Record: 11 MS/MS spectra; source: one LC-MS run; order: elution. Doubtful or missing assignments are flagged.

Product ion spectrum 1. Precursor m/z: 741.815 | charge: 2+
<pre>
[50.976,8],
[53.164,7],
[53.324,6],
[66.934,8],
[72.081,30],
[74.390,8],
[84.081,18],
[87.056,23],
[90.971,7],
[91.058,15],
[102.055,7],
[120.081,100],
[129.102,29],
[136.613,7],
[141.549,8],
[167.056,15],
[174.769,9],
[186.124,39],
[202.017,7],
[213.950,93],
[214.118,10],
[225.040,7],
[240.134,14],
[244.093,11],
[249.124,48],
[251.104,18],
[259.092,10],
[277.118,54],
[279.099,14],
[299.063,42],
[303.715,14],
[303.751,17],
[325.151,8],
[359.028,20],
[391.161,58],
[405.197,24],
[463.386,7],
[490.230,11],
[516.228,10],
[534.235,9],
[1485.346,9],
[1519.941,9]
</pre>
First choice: FENVAGSDEEKEE
Estimated confidence: high
Also possible: nothing close
Modifications: none
Calculated mass: 1481.6158 Da
Bond coverage: 5 of 12
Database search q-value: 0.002
Peptide ends: one end was not made by the enzyme
Peak annotations: 405.197: y3 +KEE; 534.235: y4 +E; 277.118: b2 +FE; 391.161: b3 +N; 490.230: b4 +V; 259.092: y2-H2O; 516.228: y4-H2O; 249.124: a2; 186.124: internal NV-CO; 214.118: internal NV; 244.093: internal EN; 72.081: imm. V; 84.081: imm. K-NH3; 87.056: imm. N; 102.055: imm. E; 120.081: imm. F

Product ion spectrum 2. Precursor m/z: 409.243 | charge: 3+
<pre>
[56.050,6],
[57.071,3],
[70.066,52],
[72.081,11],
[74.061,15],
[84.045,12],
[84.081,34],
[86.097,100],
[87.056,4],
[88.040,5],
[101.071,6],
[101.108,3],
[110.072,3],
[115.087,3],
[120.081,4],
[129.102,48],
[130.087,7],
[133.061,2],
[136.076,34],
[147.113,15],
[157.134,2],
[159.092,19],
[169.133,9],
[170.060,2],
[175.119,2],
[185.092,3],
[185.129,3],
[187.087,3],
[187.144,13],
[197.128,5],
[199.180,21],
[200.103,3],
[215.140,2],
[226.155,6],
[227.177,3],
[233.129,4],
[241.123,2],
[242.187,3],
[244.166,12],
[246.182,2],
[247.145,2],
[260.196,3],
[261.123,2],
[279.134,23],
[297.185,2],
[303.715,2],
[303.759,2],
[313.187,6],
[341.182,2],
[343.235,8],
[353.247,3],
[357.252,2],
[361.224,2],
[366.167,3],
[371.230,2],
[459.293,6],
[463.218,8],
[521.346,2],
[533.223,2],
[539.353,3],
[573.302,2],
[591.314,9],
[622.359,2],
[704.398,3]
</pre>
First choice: TLKPYYAQLK with an M+1 precursor
Estimated confidence: low
Also possible: nothing close
Peak annotations: 147.113: y1 +K; 74.061: y1++; 260.196: y2 +L; 459.293: y4 +AQ; 622.359: y5 +Y; 215.140: b2 +TL; 343.235: b3 +K; 129.102: y1-H2O; 130.087: y1-NH3; 242.187: y2-H2O; 371.230: y3-NH3; 197.128: b2-H2O; 187.144: a2; 200.103: internal AQ; 226.155: internal KP; 233.129: internal PY-CO; 261.123: internal PY; 313.187: internal AQL; 70.066: imm. P; 84.045: imm. Q-NH3; 84.081: imm. K-NH3; 86.097: imm. L/I; 101.071: imm. Q; 101.108: imm. K; 136.076: imm. Y

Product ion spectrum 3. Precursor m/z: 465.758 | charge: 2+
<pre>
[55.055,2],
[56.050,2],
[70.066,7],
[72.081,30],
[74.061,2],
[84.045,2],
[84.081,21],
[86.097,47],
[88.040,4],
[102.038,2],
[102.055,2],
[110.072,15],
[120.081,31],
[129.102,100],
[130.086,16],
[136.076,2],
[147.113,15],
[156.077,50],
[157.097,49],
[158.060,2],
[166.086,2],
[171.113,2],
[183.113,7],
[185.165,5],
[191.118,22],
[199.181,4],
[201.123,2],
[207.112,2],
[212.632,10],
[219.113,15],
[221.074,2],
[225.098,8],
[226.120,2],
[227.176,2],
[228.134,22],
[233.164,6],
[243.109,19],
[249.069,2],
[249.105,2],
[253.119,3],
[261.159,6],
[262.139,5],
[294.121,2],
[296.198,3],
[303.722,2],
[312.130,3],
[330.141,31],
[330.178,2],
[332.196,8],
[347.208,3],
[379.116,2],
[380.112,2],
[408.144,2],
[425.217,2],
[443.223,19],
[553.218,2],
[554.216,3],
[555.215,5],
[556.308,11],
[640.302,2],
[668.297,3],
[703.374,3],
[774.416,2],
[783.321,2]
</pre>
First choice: GVAFLISSH
Estimated confidence: very high
Also possible: nothing close
Modifications: none
Calculated mass: 929.4971 Da
Bond coverage: 7 of 8
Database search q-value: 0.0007
Peptide ends: one end was not made by the enzyme
Peak annotations: 156.077: y1 +H; 243.109: y2 +S; 330.141: y3 +S; 443.223: y4 +I; 556.308: y5 +L; 703.374: y6 +F; 774.416: y7 +A; 157.097: b2 +GV; 228.134: b3 +A; 225.098: y2-H2O; 312.130: y3-H2O; 425.217: y4-H2O; 129.102: a2; 171.113: internal VA; 183.113: internal IS-H2O; 191.118: internal AF-CO; 199.181: internal LI-CO; 201.123: internal IS; 219.113: internal AF; 227.176: internal LI; 233.164: internal FL-CO; 261.159: internal FL; 332.196: internal AFL; 72.081: imm. V; 86.097: imm. L/I; 110.072: imm. H; 120.081: imm. F

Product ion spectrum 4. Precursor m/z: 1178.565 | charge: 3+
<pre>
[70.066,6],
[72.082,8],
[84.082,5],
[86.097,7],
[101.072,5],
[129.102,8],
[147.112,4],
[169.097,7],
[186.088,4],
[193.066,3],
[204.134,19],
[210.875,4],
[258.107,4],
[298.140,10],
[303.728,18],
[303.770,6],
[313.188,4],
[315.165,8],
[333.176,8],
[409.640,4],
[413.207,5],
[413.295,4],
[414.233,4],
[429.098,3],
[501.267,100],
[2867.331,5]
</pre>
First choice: QALTTNGIQEVGQVGDDFDPNTMQGVQSVPAEGK with an M+3 precursor
Estimated confidence: low
Also possible: QALTTN[Deamidated]GIQEVGQVGDDFDPNTMQGVQSVPAEGK with an M+2 precursor, very low
Peak annotations (top candidate): 147.112: y1 +K; 204.134: y2 +G; 333.176: y3 +E; 501.267: y5 +PA; 313.188: b3 +QAL; 414.233: b4 +T; 129.102: y1-H2O; 315.165: y3-H2O; 101.072: a1; 169.097: internal PA; 186.088: internal GQ; 258.107: internal QE; 298.140: internal PAE; 70.066: imm. P; 72.082: imm. V; 84.082: imm. K-NH3; 86.097: imm. L/I

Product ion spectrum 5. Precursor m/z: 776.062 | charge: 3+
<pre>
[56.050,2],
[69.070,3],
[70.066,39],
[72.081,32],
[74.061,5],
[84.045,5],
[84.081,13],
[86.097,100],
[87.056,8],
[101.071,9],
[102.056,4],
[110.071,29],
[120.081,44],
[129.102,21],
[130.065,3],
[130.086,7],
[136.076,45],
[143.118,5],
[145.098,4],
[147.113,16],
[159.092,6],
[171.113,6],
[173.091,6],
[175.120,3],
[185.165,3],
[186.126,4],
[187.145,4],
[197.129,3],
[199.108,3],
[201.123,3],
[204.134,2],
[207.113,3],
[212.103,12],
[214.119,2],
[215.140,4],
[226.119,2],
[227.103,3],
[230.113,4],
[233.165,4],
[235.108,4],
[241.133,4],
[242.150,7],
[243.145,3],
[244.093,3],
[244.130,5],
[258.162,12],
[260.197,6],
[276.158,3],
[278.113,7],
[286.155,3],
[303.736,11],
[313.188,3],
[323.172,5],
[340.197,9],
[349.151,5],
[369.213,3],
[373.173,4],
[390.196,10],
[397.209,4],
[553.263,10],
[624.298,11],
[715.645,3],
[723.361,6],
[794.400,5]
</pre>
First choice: PNKPEGLYNSFITAAVAYNEK
Estimated confidence: high
Also possible: nothing close
Modifications: none
Calculated mass: 2325.1641 Da
Bond coverage: 9 of 20
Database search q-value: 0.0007
Peak annotations: 147.113: y1 +K; 74.061: y1++; 276.158: y2 +E; 390.196: y3 +N; 553.263: y4 +Y; 624.298: y5 +A; 723.361: y6 +V; 794.400: y7 +A; 212.103: b2 +PN; 340.197: b3 +K; 129.102: y1-H2O; 130.086: y1-NH3; 373.173: y3-NH3; 323.172: b3-NH3; 143.118: internal GL-CO; 145.098: internal TA-CO; 171.113: internal GL; 173.091: internal TA; 187.145: internal IT-CO; 197.129: internal IT-H2O; 199.108: internal PE-CO; 207.113: internal SF-CO; 215.140: internal IT; 226.119: internal TAA-H2O; 227.103: internal PE; 235.108: internal SF; 242.150: internal AAV; 243.145: internal NK; 244.093: internal NE; 244.130: internal TAA; 278.113: internal YN; 313.188: internal AAVA; 349.151: internal NSF; 397.209: internal PEGL; 70.066: imm. P; 72.081: imm. V; 84.045: imm. E-H2O; 84.081: imm. K-NH3; 86.097: imm. L/I; 87.056: imm. N; 102.056: imm. E; 120.081: imm. F; 136.076: imm. Y

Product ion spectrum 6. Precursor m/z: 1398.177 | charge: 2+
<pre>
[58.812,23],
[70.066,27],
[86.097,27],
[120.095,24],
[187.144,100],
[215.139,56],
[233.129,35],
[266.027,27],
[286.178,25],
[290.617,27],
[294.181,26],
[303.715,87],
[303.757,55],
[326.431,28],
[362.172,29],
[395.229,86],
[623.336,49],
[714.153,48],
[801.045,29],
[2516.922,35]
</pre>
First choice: TIANPYTNNTISSDNTTTYVDITFK with an M+1 precursor
Estimated confidence: low
Also possible: nothing close
Peak annotations: 294.181: y2 +FK; 395.229: y3 +T; 623.336: y5 +DI; 215.139: b2 +TI; 286.178: b3 +A; 187.144: a2; 362.172: internal PYT; 70.066: imm. P; 86.097: imm. L/I

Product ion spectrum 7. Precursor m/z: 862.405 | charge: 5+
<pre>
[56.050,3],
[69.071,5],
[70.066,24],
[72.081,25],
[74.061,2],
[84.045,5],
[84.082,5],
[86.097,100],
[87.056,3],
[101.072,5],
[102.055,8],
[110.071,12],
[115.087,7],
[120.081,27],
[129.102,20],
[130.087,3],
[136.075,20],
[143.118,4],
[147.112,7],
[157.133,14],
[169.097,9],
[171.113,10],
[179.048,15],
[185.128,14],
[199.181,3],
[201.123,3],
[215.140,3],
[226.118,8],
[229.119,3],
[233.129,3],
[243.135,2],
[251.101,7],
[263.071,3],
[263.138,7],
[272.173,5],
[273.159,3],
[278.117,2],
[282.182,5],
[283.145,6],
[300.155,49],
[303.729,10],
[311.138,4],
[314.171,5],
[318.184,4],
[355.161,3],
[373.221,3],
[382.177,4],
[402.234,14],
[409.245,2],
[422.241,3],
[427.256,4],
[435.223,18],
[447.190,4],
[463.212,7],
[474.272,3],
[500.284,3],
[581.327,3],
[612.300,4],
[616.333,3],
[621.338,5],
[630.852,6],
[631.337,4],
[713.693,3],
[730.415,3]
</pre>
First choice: unassigned

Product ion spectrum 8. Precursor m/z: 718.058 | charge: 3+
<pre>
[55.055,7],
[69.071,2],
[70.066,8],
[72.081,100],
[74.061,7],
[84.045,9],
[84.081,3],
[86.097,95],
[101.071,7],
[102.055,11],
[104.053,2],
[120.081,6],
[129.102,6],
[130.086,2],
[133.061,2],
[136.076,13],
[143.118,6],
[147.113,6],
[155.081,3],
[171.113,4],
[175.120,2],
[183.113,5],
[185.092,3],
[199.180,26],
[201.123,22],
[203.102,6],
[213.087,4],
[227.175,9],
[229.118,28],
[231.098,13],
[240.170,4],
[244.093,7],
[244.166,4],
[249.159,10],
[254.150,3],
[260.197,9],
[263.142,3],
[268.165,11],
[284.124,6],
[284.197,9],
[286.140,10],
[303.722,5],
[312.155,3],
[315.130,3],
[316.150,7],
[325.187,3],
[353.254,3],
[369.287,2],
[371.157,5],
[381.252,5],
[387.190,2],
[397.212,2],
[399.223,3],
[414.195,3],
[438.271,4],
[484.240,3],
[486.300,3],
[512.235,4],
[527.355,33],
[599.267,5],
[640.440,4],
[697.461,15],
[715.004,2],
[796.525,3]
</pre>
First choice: VESPADLDQAVTEVGLPGILK with an M+1 precursor
Estimated confidence: very high
Also possible: nothing close
Modifications: none
Calculated mass: 2150.1471 Da
Bond coverage: 10 of 20
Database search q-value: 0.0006
Peak annotations: 147.113: y1 +K; 74.061: y1++; 260.197: y2 +L; 527.355: y5 +PGI; 640.440: y6 +L; 697.461: y7 +G; 796.525: y8 +V; 229.118: b2 +VE; 316.150: b3 +S; 484.240: b5 +PA; 599.267: b6 +D; 129.102: y1-H2O; 130.086: y1-NH3; 201.123: a2; 143.118: internal AV-CO; 155.081: internal PG; 171.113: internal AV; 185.092: internal SP; 199.180: internal IL-CO; 203.102: internal TE-CO; 213.087: internal TE-H2O; 227.175: internal IL; 231.098: internal TE; 244.093: internal DQ; 268.165: internal GLP; 284.124: internal PAD; 284.197: internal GIL; 286.140: internal EVG; 315.130: internal DQA; 325.187: internal GLPG; 371.157: internal SPAD; 381.252: internal LPGI; 387.190: internal TEVG; 399.223: internal EVGL; 512.235: internal PADLD; 70.066: imm. P; 72.081: imm. V; 84.045: imm. E-H2O; 84.081: imm. K-NH3; 86.097: imm. L/I; 101.071: imm. Q; 102.055: imm. E

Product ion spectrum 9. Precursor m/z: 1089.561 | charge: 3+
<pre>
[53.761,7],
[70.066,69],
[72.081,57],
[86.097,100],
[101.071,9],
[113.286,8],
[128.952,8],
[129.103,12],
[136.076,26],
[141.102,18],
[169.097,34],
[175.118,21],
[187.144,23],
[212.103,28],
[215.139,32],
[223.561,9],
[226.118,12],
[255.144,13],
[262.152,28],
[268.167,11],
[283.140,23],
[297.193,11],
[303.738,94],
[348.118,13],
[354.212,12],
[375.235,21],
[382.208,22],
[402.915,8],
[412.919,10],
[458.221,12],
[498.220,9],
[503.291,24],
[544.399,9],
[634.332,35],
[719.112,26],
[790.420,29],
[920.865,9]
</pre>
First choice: TLAGDGAASVFAGLVGGPAVTSYGENIGVMQLSR with an M+1 precursor
Estimated confidence: low
Also possible: nothing close
Peak annotations: 175.118: y1 +R; 262.152: y2 +S; 375.235: y3 +L; 503.291: y4 +Q; 634.332: y5 +M; 790.420: y7 +GV; 215.139: b2 +TL; 458.221: b5 +AGD; 268.167: b3-H2O; 187.144: a2; 141.102: internal PA-CO; 169.097: internal PA; 212.103: internal GGP; 226.118: internal GPA; 283.140: internal GGPA; 70.066: imm. P; 72.081: imm. V; 86.097: imm. L/I; 101.071: imm. Q; 136.076: imm. Y

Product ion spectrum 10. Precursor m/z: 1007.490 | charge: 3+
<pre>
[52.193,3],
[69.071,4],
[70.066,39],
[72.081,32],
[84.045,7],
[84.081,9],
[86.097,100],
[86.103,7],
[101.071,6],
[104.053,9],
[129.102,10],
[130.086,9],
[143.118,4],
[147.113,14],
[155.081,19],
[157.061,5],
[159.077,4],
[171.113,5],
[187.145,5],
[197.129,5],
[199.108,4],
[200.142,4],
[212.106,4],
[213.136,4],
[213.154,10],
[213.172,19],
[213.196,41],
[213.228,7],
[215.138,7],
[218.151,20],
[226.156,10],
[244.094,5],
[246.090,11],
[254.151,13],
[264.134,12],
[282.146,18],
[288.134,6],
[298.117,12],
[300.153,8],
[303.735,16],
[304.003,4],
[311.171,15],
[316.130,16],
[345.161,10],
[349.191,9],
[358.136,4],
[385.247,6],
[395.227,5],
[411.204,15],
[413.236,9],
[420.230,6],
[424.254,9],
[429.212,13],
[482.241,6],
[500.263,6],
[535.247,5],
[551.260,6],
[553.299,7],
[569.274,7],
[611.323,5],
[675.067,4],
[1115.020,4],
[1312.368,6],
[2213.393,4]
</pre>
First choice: EWLASLDVPTTLPGVGIETDQDFDAMAK with an M+1 precursor
Estimated confidence: moderate
Also possible: EWLASLDVPTTLPGVGIETDQ[Deamidated]DFDAMAK, very low
Peak annotations (top candidate): 147.113: y1 +K; 218.151: y2 +A; 349.191: y3 +M; 420.230: y4 +A; 316.130: b2 +EW; 429.212: b3 +L; 129.102: y1-H2O; 130.086: y1-NH3; 200.142: y2-H2O; 298.117: b2-H2O; 411.204: b3-H2O; 482.241: b4-H2O; 569.274: b5-H2O; 288.134: a2; 143.118: internal GI-CO; 155.081: internal PG; 159.077: internal AS; 171.113: internal GI; 187.145: internal TL-CO; 197.129: internal VP; 199.108: internal PT; 215.138: internal TL; 244.094: internal DQ; 254.151: internal PGV; 311.171: internal PGVG; 385.247: internal LASL; 424.254: internal PGVGI; 553.299: internal PGVGIE; 70.066: imm. P; 72.081: imm. V; 84.045: imm. E-H2O; 84.081: imm. K-NH3; 86.097: imm. L/I; 101.071: imm. Q; 104.053: imm. M

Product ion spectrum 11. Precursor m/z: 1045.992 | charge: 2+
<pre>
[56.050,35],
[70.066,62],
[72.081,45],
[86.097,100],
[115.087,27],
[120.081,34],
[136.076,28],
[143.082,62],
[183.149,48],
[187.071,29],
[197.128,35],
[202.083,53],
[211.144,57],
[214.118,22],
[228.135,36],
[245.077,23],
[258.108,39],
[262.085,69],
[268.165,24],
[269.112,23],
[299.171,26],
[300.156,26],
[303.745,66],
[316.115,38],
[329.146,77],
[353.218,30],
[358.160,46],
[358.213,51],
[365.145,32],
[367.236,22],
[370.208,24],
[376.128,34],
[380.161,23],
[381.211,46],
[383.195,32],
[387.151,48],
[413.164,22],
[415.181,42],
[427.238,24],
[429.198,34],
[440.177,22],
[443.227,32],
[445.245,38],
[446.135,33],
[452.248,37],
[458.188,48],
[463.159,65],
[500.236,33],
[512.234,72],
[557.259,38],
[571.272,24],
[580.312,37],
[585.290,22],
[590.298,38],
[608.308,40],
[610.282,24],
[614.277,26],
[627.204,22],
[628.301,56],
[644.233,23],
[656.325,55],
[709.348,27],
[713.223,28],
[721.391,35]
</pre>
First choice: AAADELGVPLFSYIGGM[Oxidation]NSY
Estimated confidence: high
Also possible: nothing close
Modifications: oxidation on M17
Calculated mass: 2089.9667 Da
Bond coverage: 8 of 19
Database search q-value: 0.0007
Peptide ends: one end was not made by the enzyme
Peak annotations: 269.112: y2 +SY; 644.233: y6; 143.082: b2 +AA; 214.118: b3 +A; 329.146: b4 +D; 458.188: b5 +E; 571.272: b6 +L; 628.301: b7 +G; 365.145: y3-H2O; 627.204: y6-NH3; 440.177: b5-H2O; 610.282: b7-H2O; 709.348: b8-H2O; 115.087: a2; 228.135: internal IGG; 258.108: internal AAD; 262.085: internal GGM[Oxidation]; 300.156: internal ELG; 316.115: internal ADE; 358.160: internal DEL; 358.213: internal PLF; 367.236: internal LGVP; 376.128: internal GGM[Oxidation]N; 387.151: internal AADE; 415.181: internal DELG; 429.198: internal ADEL; 445.245: internal PLFS; 608.308: internal PLFSY; 721.391: internal PLFSYI; 70.066: imm. P; 72.081: imm. V; 86.097: imm. L/I; 120.081: imm. F; 136.076: imm. Y

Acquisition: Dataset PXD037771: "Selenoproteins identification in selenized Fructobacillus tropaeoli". Sample species: Fructobacillus tropaeoli. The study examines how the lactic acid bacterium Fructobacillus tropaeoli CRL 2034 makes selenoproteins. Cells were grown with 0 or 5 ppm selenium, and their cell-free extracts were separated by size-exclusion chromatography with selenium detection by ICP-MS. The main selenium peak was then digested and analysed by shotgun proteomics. Cell-free extract separated by SEC (Superdex 200) with ICP-MS detection of Se; main peak collected, reduced (DTT), alkylated (iodoacetamide), trypsin digested on filter; nanoLC C18 90 min gradient, Q Exactive HF MS/MS. Conditions of this sample: strain: CRL 2034; material: cell-free extract; medium: MRSf; time: 24 h growth; extract: size-exclusion chromatography selenium peak fraction, trypsin digest. Cleavage enzyme: trypsin. MS/MS on Q Exactive HF, fragmentation by HCD.